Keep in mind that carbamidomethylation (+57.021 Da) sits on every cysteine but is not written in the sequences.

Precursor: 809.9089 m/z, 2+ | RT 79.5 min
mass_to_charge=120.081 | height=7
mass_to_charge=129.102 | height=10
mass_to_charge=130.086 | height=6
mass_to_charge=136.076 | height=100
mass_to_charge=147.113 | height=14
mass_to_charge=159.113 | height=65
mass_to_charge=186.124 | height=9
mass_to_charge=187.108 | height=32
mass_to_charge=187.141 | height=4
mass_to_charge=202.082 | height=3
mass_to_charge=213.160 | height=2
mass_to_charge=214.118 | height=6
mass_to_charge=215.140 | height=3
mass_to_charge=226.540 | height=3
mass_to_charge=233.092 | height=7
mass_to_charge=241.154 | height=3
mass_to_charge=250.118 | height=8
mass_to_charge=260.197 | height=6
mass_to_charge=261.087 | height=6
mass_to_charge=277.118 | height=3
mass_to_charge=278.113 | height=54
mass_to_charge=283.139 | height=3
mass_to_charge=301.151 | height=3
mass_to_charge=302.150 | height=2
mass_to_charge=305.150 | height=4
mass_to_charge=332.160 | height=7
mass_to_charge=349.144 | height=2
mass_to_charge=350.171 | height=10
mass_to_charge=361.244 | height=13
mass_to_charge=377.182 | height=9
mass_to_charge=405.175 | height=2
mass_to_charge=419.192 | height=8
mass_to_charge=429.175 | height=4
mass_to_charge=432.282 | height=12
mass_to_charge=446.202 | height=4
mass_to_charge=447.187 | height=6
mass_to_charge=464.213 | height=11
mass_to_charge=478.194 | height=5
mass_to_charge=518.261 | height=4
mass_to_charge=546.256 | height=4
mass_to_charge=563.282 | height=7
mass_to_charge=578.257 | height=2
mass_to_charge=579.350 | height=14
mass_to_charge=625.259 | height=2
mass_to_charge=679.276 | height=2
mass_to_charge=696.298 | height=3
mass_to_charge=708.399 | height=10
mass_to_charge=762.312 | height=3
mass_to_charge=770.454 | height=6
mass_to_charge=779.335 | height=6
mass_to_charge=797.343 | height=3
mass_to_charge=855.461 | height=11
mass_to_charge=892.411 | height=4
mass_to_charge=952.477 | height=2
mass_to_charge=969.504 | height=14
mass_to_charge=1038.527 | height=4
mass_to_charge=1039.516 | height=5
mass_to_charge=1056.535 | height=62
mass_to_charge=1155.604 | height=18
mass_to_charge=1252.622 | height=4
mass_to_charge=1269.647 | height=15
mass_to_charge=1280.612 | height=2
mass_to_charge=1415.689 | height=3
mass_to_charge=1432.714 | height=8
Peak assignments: 120.081 = F immonium; 129.102 = y1-H2O; 130.086 = y1-NH3; 136.076 = Y immonium; 147.113 = y1; 159.113 = a2; 186.124 = internal-NV-CO; 187.108 = b2; 202.082 = internal-SN; 214.118 = internal-NV; 215.140 = internal-TI; 250.118 = internal-YN-CO; 260.197 = y2; 277.118 = internal-FE; 278.113 = internal-YN; 283.139 = internal-NVS-H2O; 301.151 = internal-NVS; 332.160 = b3-H2O; 350.171 = b3; 361.244 = y3; 377.182 = internal-VYN; 432.282 = y4; 446.202 = b4-H2O; 447.187 = b4-NH3; 464.213 = b4; 478.194 = internal-SNFE; 546.256 = b5-NH3; 563.282 = b5; 579.350 = y5; 708.399 = y6; 855.461 = y7; 952.477 = y8-NH3; 969.504 = y8; 1038.527 = y9-H2O; 1039.516 = y9-NH3; 1056.535 = y9; 1155.604 = y10; 1252.622 = y11-NH3; 1269.647 = y11; 1415.689 = y12-NH3; 1432.714 = y12
Best candidate: SVYNVSNFEFATIK
Confidence: 0.99
Competing matches: nothing close
Modified residues: none | Molecular formula: C75H111N17O23 | Explained intensity: 87% | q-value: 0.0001 | Source protein: Membrane protease subunit, stomatin/prohibitin (Ferpe_0943, H9UC10) | Stretches of unproven order: S1-V2

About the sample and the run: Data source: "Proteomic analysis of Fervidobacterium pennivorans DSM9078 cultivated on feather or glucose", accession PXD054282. Organism: Fervidobacterium pennivorans DSM 9078. The study asks which enzymes the thermophilic anaerobe Fervidobacterium pennivorans DSM 9078 uses to degrade chicken feather keratin. Cells were grown with feather or glucose as the sole carbon source, and both the cellular proteome and the exoproteome were analysed by label-free shotgun proteomics. Sample conditions: strain: DSM 9078; genome: CP003260. Proteins were cut into peptides with trypsin. MS instrument: Orbitrap Exploris 480.